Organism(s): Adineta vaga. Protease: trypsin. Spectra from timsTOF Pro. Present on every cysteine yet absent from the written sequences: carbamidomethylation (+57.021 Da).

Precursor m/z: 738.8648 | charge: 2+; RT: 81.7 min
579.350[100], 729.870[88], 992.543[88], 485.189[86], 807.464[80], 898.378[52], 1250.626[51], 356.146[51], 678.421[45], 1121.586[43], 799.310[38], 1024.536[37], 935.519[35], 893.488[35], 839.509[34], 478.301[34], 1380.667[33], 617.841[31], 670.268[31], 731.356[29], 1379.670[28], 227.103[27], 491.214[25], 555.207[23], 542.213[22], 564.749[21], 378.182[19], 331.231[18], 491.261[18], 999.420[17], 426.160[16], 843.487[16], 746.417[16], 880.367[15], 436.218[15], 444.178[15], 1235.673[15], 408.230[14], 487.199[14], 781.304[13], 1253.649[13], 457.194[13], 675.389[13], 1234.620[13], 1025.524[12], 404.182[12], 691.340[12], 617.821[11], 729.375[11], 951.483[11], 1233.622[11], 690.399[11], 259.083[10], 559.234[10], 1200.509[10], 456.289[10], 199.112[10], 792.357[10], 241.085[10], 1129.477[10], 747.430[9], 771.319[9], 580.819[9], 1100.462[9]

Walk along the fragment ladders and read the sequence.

The precursor has m/z 738.8648 and charge 2+, which gives a neutral mass of 1475.715 Da.

The y ladder begins at 19.018 (water plus a proton) and is read from the C-terminus:
y? 331.231: +312.213 = maybe R + R
y? 478.301: +147.070 = F
y? 579.350: +101.049 = T
y? 678.421: +99.071 = V
y? 807.464: +129.043 = E
y? 935.519: +128.055 = Q
y? 992.543: +57.024 = G
y? 1121.586: +129.043 = E
y? 1250.626: +129.040 = E
y? 1379.670: +129.044 = E
Going from the last y ion to the whole peptide (MH+): 97.05 = P

For the b series, read from the N-terminus and start from a proton (1.007):
b2 227.103: +226.096 = possibly E + P
b3 356.146: +129.043 = E
b4 485.189: +129.043 = E
b5 542.213: +57.024 = G
b6 670.268: +128.055 = Q
b7 799.310: +129.042 = E
b8 898.378: +99.068 = V
b9 999.420: +101.042 = T

These steps get as far as PEEEGQEVTF[312.213], leaving the gaps open.

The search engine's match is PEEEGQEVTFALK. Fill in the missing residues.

- ALK: calculated 312.216, observed 312.213
The peptide's calculated mass is 1475.714 Da.

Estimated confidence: 99%
Peak annotations: 227.103 -> b2, 331.231 -> y3, 356.146 -> b3, 457.194 -> a4, 478.301 -> y4, 485.189 -> b4, 542.213 -> b5, 579.350 -> y5, 670.268 -> b6, 678.421 -> y6, 771.319 -> a7, 781.304 -> b7-H2O, 799.310 -> b7, 807.464 -> y7, 880.367 -> b8-H2O, 898.378 -> b8, 935.519 -> y8, 992.543 -> y9, 999.420 -> b9, 1121.586 -> y10, 1129.477 -> b10-NH3, 1200.509 -> b11-NH3, 1250.626 -> y11, 1379.670 -> y12, 1380.667 -> y12 isotope